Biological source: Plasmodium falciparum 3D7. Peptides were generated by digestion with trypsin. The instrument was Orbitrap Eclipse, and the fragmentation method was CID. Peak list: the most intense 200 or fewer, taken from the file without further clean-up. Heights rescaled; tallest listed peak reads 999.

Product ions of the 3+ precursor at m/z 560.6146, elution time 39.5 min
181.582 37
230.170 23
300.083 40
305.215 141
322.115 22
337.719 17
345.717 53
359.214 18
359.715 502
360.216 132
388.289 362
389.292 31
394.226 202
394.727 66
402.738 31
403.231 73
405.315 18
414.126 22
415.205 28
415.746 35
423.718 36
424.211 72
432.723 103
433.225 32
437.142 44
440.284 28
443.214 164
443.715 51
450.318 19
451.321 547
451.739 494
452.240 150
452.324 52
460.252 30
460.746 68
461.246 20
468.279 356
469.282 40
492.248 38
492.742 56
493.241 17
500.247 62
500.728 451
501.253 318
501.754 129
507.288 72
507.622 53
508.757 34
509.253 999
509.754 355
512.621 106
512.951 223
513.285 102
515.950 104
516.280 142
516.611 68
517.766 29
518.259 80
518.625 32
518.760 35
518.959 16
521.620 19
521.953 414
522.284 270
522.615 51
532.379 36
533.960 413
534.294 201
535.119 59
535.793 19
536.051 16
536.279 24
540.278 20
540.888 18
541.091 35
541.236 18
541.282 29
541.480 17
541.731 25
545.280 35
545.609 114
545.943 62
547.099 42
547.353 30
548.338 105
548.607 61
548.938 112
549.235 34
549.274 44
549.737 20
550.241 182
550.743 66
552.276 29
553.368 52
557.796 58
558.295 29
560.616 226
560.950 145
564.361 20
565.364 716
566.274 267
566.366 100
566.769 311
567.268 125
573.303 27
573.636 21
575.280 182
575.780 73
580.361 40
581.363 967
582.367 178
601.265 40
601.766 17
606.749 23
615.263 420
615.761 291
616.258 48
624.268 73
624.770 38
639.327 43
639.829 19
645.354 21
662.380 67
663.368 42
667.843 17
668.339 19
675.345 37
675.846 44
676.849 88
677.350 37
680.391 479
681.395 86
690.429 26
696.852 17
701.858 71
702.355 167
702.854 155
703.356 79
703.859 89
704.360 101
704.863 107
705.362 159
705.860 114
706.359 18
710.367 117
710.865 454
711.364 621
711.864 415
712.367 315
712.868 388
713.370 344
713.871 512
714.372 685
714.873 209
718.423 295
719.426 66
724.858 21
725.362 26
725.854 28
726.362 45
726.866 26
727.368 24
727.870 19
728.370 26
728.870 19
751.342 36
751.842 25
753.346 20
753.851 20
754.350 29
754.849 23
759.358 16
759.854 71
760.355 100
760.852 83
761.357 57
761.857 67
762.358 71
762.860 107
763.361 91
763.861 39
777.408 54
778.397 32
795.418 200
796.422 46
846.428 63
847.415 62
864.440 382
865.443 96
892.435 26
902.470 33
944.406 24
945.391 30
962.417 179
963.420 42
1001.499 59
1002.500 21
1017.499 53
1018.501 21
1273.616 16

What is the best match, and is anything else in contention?
[TMTpro]-YIHS[Phospho]DDNK[TMTpro], secure, 99%

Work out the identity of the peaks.
305.215 → cleaved tag
359.715 → b3++
360.216 → b3++ iso1
394.226 → b4-H3PO4++
394.727 → b4-H3PO4++ iso1
432.723 → y5-H3PO4++
433.225 → y5-H3PO4++ iso1
440.284 → a1
443.214 → b4++
443.715 → b4++ iso1
451.321 → y1
451.739 → b5-H3PO4++
452.240 → b5-H3PO4++ iso1
452.324 → y1 iso1
468.279 → b1
469.282 → b1 iso1
500.728 → b5++
501.253 → y6-H3PO4++
501.754 → y6-H3PO4++ iso1
509.253 → b6-H3PO4++
509.754 → b6-H3PO4++ iso1
535.119 → internal HS[Phospho]DD
541.236 → y6-H2O++
541.731 → y6-NH3++
547.353 → y2-H2O
548.338 → y2-NH3
549.235 → b6-H2O++
549.737 → b6-H2O++ iso1
550.241 → y6++
550.743 → y6++ iso1
553.368 → a2
557.796 → y7-H3PO4++
558.295 → y7-H3PO4++ iso1
560.616 → p+++
560.950 → p+++ iso1
565.364 → y2
566.274 → b7-H3PO4++
566.366 → y2 iso1
581.363 → b2
582.367 → b2 iso1
606.749 → b7-NH3++
615.263 → b7++
615.761 → b7++ iso1
616.258 → b7++ iso2
662.380 → y3-H2O
663.368 → y3-NH3
680.391 → y3
681.395 → y3 iso1
690.429 → a3
718.423 → b3
719.426 → b3 iso1
777.408 → y4-H2O
778.397 → y4-NH3
795.418 → y4
796.422 → y4 iso1
864.440 → y5-H3PO4
865.443 → y5-H3PO4 iso1
902.470 → b5-H3PO4
944.406 → y5-H2O
945.391 → y5-NH3
962.417 → y5
963.420 → y5 iso1
1001.499 → y6-H3PO4
1002.500 → y6-H3PO4 iso1
1017.499 → b6-H3PO4
1018.501 → b6-H3PO4 iso1

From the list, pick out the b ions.
b1, b2, b3, b4, b5 and b7.

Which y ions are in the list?
y1, y2, y3, y4, y5 and y6.